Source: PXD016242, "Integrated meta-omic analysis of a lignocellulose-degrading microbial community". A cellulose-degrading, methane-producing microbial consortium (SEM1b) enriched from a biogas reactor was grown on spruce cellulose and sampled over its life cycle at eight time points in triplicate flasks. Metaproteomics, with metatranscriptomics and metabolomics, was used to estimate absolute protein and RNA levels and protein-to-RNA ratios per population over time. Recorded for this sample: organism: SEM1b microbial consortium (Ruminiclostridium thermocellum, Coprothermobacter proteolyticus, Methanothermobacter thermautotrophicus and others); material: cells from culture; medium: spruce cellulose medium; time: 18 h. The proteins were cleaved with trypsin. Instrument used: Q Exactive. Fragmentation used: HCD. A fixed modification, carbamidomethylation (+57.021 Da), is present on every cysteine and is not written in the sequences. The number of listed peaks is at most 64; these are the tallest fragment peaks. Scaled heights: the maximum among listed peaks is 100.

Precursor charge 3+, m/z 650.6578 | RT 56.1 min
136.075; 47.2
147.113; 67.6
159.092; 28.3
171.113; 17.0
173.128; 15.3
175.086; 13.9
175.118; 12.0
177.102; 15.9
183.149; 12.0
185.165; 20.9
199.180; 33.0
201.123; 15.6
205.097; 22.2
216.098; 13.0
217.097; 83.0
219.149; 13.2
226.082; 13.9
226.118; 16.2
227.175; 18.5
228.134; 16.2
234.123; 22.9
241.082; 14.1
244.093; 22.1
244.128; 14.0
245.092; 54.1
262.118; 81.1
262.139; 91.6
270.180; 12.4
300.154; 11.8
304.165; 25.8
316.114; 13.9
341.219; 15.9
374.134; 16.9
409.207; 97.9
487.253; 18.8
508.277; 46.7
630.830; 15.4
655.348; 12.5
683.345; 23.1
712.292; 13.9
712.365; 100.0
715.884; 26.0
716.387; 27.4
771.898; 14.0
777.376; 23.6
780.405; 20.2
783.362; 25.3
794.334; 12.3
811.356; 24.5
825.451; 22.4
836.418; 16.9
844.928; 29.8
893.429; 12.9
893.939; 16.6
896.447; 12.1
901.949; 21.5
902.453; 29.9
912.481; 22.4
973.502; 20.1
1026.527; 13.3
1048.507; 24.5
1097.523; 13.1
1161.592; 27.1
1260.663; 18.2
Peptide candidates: not identified